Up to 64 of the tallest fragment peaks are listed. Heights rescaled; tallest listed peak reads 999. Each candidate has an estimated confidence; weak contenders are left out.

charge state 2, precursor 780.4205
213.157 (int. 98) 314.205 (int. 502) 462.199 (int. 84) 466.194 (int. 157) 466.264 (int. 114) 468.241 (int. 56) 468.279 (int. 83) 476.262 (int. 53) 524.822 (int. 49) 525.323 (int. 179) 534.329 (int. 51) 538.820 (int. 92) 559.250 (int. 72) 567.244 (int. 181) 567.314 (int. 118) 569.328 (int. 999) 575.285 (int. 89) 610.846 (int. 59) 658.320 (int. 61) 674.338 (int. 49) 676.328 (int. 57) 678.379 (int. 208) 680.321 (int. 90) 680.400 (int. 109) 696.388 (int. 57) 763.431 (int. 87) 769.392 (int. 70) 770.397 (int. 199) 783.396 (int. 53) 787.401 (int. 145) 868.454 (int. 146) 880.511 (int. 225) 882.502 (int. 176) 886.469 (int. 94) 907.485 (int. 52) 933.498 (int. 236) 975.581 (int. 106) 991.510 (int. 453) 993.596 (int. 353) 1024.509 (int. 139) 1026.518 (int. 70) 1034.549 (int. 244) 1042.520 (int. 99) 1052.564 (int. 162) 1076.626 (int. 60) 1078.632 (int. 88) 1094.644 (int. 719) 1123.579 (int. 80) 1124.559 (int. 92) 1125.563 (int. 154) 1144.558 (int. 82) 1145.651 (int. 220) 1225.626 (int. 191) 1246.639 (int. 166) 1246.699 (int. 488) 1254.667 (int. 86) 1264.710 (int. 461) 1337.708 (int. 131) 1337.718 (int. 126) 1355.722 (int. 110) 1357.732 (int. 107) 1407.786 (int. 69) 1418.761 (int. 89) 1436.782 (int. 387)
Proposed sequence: LVTPTPGLTLTC[+57.0215]TVS
Confidence: 0.60
Other contenders: LVTPTGPLTLTC[+57.0215]TVS [0.40]
The order of two neighbouring residues is in doubt.
Measured neutral mass: 1558.826 Da
Marked peaks for the first candidate:
213.157 (int. 98) [b2+] 314.205 (int. 502) [b3+] 462.199 (int. 84) [internal-TC[+57.0215]TV] 466.194 (int. 157) [y4+] 466.264 (int. 114) [internal-PTPGL] 468.241 (int. 56) [unassigned] 468.279 (int. 83) [unassigned] 476.262 (int. 53) [unassigned] 524.822 (int. 49) [unassigned] 525.323 (int. 179) [unassigned] 534.329 (int. 51) [unassigned] 538.820 (int. 92) [unassigned] 559.250 (int. 72) [unassigned] 567.244 (int. 181) [y5+] 567.314 (int. 118) [internal-PTPGLT] 569.328 (int. 999) [unassigned] 575.285 (int. 89) [unassigned] 610.846 (int. 59) [unassigned] 658.320 (int. 61) [unassigned] 674.338 (int. 49) [unassigned] 676.328 (int. 57) [unassigned] 678.379 (int. 208) [unassigned] 680.321 (int. 90) [y6+] 680.400 (int. 109) [unassigned] 696.388 (int. 57) [unassigned] 763.431 (int. 87) [unassigned] 769.392 (int. 70) [unassigned] 770.397 (int. 199) [unassigned] 783.396 (int. 53) [unassigned] 787.401 (int. 145) [unassigned] 868.454 (int. 146) [unassigned] 880.511 (int. 225) [b9+] 882.502 (int. 176) [unassigned] 886.469 (int. 94) [unassigned] 907.485 (int. 52) [unassigned] 933.498 (int. 236) [unassigned] 975.581 (int. 106) [b10-H2O+] 991.510 (int. 453) [unassigned] 993.596 (int. 353) [b10+] 1024.509 (int. 139) [unassigned] 1026.518 (int. 70) [unassigned] 1034.549 (int. 244) [unassigned] 1042.520 (int. 99) [unassigned] 1052.564 (int. 162) [unassigned] 1076.626 (int. 60) [b11-H2O+] 1078.632 (int. 88) [unassigned] 1094.644 (int. 719) [b11+] 1123.579 (int. 80) [unassigned] 1124.559 (int. 92) [unassigned] 1125.563 (int. 154) [unassigned] 1144.558 (int. 82) [unassigned] 1145.651 (int. 220) [unassigned] 1225.626 (int. 191) [unassigned] 1246.639 (int. 166) [y12+] 1246.699 (int. 488) [unassigned] 1254.667 (int. 86) [b12+] 1264.710 (int. 461) [unassigned] 1337.708 (int. 131) [unassigned] 1337.718 (int. 126) [b13-H2O+] 1355.722 (int. 110) [b13+] 1357.732 (int. 107) [unassigned] 1407.786 (int. 69) [unassigned] 1418.761 (int. 89) [unassigned] 1436.782 (int. 387) [b14-H2O+]

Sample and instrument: Sample species: Mus musculus. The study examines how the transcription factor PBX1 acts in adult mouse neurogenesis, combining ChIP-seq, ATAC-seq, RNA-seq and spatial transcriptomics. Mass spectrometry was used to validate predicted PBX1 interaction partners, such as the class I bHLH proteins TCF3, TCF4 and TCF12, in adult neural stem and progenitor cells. The protease here was trypsin. Acquisition was done on timsTOF Pro 2. The peak lists were processed by MaxQuant, which moves fragments of known charge to their 1+ m/z.